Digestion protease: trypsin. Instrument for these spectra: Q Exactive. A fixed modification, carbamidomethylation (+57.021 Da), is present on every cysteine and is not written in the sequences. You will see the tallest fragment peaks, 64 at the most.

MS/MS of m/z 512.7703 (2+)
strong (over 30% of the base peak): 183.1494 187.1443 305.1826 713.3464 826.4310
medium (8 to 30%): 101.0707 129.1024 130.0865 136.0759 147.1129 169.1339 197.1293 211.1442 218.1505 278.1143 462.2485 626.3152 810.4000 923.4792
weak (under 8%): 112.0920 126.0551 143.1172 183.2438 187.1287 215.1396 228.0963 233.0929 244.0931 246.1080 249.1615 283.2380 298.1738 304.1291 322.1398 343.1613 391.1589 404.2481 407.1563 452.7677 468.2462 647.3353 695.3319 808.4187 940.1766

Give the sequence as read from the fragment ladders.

In neutral form, the 2+ precursor at m/z 512.7703 has a mass of 1023.526 Da.

y series, reading in from the C-terminus, initial value water plus a proton (19.018):
y1 147.1129: +128.0951 = K
y2 218.1505: +71.0376 = A
y3 305.1826: +87.0321 = S
y4 404.2481: +99.0655 = V
y6 647.3353: +243.0872 = a gap consistent with D + Q, or E + N, or G + W
y7 810.4000: +163.0647 = Y
y8 923.4792: +113.0792 = L/I
From the last y ion to the intact peptide (MH+): 101.05 = T

Putting the steps together: TLY{243.0872}VSAK. This is not a full sequence. Each L may be isoleucine.

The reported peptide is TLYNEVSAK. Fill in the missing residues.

243.0872 Da is NE, whose residues add up to 243.086.
Total: 1023.524 Da calculated, 1023.526 Da from the precursor.

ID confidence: 99%
Interpreted peaks:
  187.1443 a(2)
  305.1826 y(3)
  136.0759 Y immonium
  147.1129 y(1)
  810.4000 y(7)
  197.1293 b(2)-H2O
  923.4792 y(8)
  129.1024 y(1)-H2O
  462.2485 y(8)++
  218.1505 y(2)
  130.0865 y(1)-NH3
  407.1563 internal YNE
  404.2481 y(4)
  647.3353 y(6)
  343.1613 internal NEV
  215.1396 b(2)